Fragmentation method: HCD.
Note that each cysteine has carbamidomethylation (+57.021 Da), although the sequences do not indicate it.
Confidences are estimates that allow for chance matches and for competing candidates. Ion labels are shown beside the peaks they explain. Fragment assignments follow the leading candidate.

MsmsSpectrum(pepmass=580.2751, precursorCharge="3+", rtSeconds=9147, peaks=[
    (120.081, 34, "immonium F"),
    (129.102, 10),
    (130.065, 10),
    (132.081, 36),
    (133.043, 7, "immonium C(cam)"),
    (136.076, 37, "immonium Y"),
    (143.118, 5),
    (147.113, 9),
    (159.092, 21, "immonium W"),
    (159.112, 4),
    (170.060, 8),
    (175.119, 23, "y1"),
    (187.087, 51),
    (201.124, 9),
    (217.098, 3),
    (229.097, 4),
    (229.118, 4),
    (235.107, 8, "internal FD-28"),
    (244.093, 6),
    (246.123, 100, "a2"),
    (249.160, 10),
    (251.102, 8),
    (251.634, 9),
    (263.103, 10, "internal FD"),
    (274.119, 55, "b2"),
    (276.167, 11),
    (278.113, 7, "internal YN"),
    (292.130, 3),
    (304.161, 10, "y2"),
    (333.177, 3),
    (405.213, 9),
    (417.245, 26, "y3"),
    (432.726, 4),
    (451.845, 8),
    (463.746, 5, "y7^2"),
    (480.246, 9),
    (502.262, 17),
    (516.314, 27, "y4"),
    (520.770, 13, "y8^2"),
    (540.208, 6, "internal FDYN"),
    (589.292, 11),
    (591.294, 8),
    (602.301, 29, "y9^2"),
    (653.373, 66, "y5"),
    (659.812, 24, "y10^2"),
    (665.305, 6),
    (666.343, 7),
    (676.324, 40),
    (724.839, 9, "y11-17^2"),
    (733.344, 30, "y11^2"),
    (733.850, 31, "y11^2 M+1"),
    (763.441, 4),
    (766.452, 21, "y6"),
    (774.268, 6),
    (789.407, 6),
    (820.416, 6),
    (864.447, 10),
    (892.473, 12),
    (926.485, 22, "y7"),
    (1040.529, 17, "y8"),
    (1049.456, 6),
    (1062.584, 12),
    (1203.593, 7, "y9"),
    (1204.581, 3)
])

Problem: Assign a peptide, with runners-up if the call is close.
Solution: SWFDYNCIHVIER
Confidence in the match: 99%

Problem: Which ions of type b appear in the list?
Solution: b2.

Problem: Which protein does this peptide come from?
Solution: SWI/SNF complex subunit SMARCC1 (SMARCC1, Q92922), residues 456 to 468.

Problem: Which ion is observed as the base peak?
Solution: m/z 246.123 is due to a2, that is, the first 2 residues (SW), charge 1+, minus CO.

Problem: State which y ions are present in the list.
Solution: y1, y2, y3, y4, y5, y6, y7, y8, y9, y10 and y11.